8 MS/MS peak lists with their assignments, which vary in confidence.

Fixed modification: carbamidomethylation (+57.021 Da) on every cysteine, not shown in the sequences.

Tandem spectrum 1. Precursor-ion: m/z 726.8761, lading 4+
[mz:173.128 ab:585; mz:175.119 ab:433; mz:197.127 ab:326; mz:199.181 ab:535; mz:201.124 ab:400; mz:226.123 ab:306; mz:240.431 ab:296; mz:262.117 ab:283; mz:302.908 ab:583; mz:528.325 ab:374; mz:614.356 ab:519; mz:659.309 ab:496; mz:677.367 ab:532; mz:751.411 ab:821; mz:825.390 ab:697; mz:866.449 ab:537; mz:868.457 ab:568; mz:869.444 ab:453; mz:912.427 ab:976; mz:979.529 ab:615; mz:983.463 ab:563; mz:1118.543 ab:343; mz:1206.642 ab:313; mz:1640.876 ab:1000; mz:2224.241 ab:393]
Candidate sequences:
1. ESPVHTTINDGLSSLFNIIDHSPVGVR	0.90
Modified residues: none
Theoretical neutral mass: 2903.4777 Da
Error: -0.8 ppm
Backbone bonds with an ion: 8 of 26
Measured neutral mass: 2903.475 Da
Stretches of unproven order: E1-L12, S13-L15, N17-I18, S22-V26
Peak identities: 175.119 -> y1 | 614.356 -> y6 | 677.367 -> y12++ | 751.411 -> y7 | 866.449 -> y8 | 979.529 -> y9 | 1206.642 -> y11 | 1640.876 -> y15

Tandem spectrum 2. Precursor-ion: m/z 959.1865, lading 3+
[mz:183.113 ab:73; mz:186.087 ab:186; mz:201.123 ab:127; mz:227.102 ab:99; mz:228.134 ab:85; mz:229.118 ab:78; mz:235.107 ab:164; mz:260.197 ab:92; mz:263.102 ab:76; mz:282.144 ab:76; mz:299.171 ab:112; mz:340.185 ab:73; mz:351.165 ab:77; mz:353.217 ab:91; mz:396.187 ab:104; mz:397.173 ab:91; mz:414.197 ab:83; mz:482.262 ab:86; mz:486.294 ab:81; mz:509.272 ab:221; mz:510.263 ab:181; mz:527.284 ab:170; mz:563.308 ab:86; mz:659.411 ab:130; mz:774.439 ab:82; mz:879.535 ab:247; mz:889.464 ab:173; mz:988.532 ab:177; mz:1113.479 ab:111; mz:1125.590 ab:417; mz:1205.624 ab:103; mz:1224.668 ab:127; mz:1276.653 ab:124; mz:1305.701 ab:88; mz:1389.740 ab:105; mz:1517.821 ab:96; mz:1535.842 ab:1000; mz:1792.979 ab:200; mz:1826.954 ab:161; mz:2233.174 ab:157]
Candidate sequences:
1. EVANLVQDTLGSLPTIVHVDDSLQAIK	0.90
Modified residues: none
Theoretical neutral mass: 2874.5339 Da
Error: +1.3 ppm
Backbone bonds with an ion: 12 of 26
Measured neutral mass: 2874.538 Da
Stretches of unproven order: E1-V2, A3-N4, V6-L10, G11-L13, P14-I16, S22-A25, I26-K27
Peak identities: 186.087 -> int(AN) | 201.123 -> a2 | 228.134 -> int(NL) | 229.118 -> b2 | 260.197 -> y2 | 282.144 -> b3-H2O | 299.171 -> int(ANL) | 396.187 -> b4-H2O | 397.173 -> b4-NH3 | 414.197 -> b4 | 509.272 -> b5-H2O | 527.284 -> b5 | 659.411 -> y6 | 774.439 -> y7 | 889.464 -> y8 | 988.532 -> y9 | 1125.590 -> y10 | 1224.668 -> y11 | 1517.821 -> y14-H2O | 1535.842 -> y14 | 1792.979 -> y17 | 2233.174 -> y21-NH3

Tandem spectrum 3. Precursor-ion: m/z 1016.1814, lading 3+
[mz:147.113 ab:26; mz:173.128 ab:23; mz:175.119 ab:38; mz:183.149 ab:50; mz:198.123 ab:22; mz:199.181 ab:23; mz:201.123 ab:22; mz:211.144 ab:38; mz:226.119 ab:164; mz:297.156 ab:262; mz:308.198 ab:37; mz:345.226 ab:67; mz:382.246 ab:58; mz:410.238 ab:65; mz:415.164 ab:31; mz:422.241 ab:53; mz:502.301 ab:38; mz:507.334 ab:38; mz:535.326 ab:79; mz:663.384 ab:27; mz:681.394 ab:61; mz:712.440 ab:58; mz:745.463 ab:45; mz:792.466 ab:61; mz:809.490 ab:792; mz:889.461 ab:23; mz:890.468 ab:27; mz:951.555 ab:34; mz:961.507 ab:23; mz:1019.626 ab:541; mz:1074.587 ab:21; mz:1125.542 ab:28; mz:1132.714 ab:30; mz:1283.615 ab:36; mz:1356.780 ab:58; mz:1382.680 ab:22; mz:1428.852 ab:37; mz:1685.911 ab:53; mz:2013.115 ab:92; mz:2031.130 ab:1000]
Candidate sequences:
1. MNDDELTQGPGMESLPQAIPLPPINIQK	0.90
Modified residues: none
Theoretical neutral mass: 3045.5151 Da
Error: +2.4 ppm
Backbone bonds with an ion: 8 of 27
Measured neutral mass: 3045.522 Da
Stretches of unproven order: M1-L15, P16-A18, P20-L21, N25-Q27
Peak identities: 147.113 -> y1 | 297.156 -> int(PQA) | 308.198 -> y5++ | 410.238 -> int(LPQA) | 415.164 -> int(PGME) | 422.241 -> int(PPIN) | 502.301 -> y4 | 535.326 -> int(PPINI) | 663.384 -> int(PPINIQ) | 712.440 -> y6 | 792.466 -> y7-NH3 | 809.490 -> y7 | 1019.626 -> y9 | 1132.714 -> y10 | 1428.852 -> y13

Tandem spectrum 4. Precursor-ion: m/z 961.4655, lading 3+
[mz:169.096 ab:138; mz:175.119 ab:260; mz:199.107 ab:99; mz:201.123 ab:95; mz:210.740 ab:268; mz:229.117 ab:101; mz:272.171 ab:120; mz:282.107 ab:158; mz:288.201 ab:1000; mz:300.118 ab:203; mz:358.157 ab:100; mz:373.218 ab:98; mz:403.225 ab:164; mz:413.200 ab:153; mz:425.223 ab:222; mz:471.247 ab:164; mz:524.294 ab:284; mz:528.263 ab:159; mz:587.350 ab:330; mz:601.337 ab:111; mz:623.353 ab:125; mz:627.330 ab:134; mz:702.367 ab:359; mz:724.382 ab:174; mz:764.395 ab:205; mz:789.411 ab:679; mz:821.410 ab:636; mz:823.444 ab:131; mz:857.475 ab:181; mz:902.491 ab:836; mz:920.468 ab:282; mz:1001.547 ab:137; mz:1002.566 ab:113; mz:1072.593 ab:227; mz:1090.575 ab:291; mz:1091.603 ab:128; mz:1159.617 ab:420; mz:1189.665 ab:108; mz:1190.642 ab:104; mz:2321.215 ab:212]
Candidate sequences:
1. DTTLAEDESEFPSTSISAVLSDLADLR	0.90
Modified residues: none
Theoretical neutral mass: 2881.3717 Da
Error: +1.0 ppm
Backbone bonds with an ion: 10 of 26
Measured neutral mass: 2881.375 Da
Stretches of unproven order: D1-I16, L23-A24
Peak identities: 175.119 -> y1 | 201.123 -> int(SI) | 229.117 -> int(DL) | 288.201 -> y2 | 300.118 -> b3-H2O | 403.225 -> y3 | 413.200 -> b4-H2O | 587.350 -> y5 | 702.367 -> y6 | 789.411 -> y7 | 902.491 -> y8 | 1001.547 -> y9 | 1072.593 -> y10 | 1159.617 -> y11

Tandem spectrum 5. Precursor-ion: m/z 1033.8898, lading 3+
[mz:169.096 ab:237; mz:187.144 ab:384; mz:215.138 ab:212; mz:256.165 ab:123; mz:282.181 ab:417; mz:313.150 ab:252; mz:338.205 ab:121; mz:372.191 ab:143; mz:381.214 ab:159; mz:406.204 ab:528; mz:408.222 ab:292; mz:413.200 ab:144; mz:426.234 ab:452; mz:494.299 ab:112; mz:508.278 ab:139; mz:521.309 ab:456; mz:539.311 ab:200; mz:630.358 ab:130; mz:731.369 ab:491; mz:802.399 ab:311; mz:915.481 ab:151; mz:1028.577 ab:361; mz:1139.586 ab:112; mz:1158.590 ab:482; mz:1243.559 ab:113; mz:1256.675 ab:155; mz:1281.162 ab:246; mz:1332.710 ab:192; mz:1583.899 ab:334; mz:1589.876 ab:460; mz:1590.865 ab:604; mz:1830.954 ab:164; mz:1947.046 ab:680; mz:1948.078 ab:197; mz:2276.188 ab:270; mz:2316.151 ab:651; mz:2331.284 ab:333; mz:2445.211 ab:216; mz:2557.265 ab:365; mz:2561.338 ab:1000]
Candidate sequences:
1. GSPALLPSTPTMPLFPHVLDLLAPLDGSSR	0.90
Modified residues: none
Theoretical neutral mass: 3098.6474 Da
Error: +0.0 ppm
Backbone bonds with an ion: 12 of 29
Measured neutral mass: 3098.648 Da
Stretches of unproven order: G1-A4, P7-T9, P10-M12, P13-F15, P16-V18, L19-D20, P24-D26, G27-R30
Peak identities: 169.096 -> int(PA) | 282.181 -> int(PAL) | 313.150 -> b4 | 406.204 -> y4 | 408.222 -> b5-H2O | 426.234 -> b5 | 521.309 -> b6-H2O | 539.311 -> b6 | 731.369 -> y7 | 802.399 -> y8 | 915.481 -> y9 | 1028.577 -> y10 | 1256.675 -> y12 | 1281.162 -> y24++ | 1589.876 -> y15 | 1947.046 -> y18 | 2276.188 -> y21 | 2561.338 -> y24

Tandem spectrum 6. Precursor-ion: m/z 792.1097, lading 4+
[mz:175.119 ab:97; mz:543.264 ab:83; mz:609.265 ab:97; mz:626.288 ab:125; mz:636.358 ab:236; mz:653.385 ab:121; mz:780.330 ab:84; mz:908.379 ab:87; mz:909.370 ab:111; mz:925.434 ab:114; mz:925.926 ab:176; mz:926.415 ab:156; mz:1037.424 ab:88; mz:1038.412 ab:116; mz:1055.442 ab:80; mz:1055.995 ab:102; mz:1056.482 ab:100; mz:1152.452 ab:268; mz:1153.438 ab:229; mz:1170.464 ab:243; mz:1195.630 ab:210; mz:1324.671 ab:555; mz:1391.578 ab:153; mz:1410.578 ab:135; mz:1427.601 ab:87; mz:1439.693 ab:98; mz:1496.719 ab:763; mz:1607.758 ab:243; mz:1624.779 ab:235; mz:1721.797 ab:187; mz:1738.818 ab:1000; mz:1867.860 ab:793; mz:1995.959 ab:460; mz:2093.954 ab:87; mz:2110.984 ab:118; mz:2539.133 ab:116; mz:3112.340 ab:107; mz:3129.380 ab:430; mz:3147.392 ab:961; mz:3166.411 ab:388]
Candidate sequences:
1. [+42.0106]-MDQPLQNGQEDRPLGGGDGHQPAANNHNR	0.60
Measured neutral mass: 3164.410 Da
Peak identities: 175.119 -> y1 | 609.265 -> b5-H2O | 908.379 -> b8-H2O | 909.370 -> b8-NH3 | 925.434 -> y18-H2O++ | 925.926 -> y18-NH3++ | 926.415 -> b8 | 1037.424 -> b9-NH3 | 1056.482 -> y20++ | 1427.601 -> y14-NH3 | 1496.719 -> y28++ | 1721.797 -> b15 | 2093.954 -> y20-H2O | 2539.133 -> y24

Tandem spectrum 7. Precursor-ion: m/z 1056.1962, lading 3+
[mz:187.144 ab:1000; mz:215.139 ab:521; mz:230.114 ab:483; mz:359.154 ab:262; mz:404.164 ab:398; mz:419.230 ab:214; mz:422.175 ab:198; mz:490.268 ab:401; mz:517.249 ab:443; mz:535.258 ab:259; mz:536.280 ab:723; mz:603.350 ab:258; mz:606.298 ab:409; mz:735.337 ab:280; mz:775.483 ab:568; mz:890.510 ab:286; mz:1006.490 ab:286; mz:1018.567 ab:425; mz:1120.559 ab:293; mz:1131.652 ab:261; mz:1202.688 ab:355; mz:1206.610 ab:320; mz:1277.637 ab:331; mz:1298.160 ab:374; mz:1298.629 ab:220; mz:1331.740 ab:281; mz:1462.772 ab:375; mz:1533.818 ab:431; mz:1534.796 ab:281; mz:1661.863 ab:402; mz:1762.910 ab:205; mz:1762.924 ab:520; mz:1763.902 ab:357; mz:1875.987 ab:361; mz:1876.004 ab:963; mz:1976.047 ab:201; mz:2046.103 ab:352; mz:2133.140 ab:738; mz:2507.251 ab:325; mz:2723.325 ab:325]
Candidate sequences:
1. TLTQESCDVSAVLTQAMEALQDRPVLYK	0.99
Modified residues: only the fixed ones
Theoretical neutral mass: 3165.5686 Da
Error: -0.6 ppm
Backbone bonds with an ion: 16 of 27
Measured neutral mass: 3165.567 Da
Stretches of unproven order: T1-L2, T3-Q4, E5-S6, C7-V9, A11-V12, R23-K28
Peak identities: 187.144 -> a2 | 215.139 -> b2 | 230.114 -> int(TQ) | 359.154 -> int(TQE) | 775.483 -> y6 | 890.510 -> y7 | 1018.567 -> y8 | 1131.652 -> y9 | 1202.688 -> y10 | 1331.740 -> y11 | 1462.772 -> y12 | 1533.818 -> y13 | 1661.863 -> y14 | 1762.910 -> y15 | 1763.902 -> y15 iso1 | 1876.004 -> y16 | 2046.103 -> y18 | 2133.140 -> y19 | 2507.251 -> y22 | 2723.325 -> y24

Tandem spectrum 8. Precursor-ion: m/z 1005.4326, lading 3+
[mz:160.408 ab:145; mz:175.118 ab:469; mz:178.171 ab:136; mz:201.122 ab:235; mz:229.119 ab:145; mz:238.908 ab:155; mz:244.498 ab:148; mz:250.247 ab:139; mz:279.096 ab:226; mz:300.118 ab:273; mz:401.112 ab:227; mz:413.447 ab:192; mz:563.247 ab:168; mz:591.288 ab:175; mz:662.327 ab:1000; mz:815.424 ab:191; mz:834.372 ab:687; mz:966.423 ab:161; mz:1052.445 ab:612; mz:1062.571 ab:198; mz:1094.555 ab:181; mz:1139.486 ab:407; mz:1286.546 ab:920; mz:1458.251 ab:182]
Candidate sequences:
1. YDQATDTIMCVTESIFSSMGDAGEMVR	0.90
Modified residues: only the fixed ones
Theoretical neutral mass: 3013.2813 Da
Error: -1.8 ppm
Backbone bonds with an ion: 8 of 26
Measured neutral mass: 3013.276 Da
Stretches of unproven order: Y1-D2, Q3-I15, S18-M19, G20-D21, G23-V26
Peak identities: 175.118 -> y1 | 201.122 -> int(VT) | 279.096 -> b2 | 591.288 -> y5 | 662.327 -> y6 | 834.372 -> y8 | 1052.445 -> y10 | 1139.486 -> y11 | 1286.546 -> y12

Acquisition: Taxonomy: Cricetulus griseus. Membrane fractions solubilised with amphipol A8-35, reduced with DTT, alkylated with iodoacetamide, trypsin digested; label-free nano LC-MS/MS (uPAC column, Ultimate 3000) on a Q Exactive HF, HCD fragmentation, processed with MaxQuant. Digestion: trypsin. What were the spectra measured on? Q Exactive HF. Fragment peaks have been charge-reduced to 1+ wherever their charge could be determined.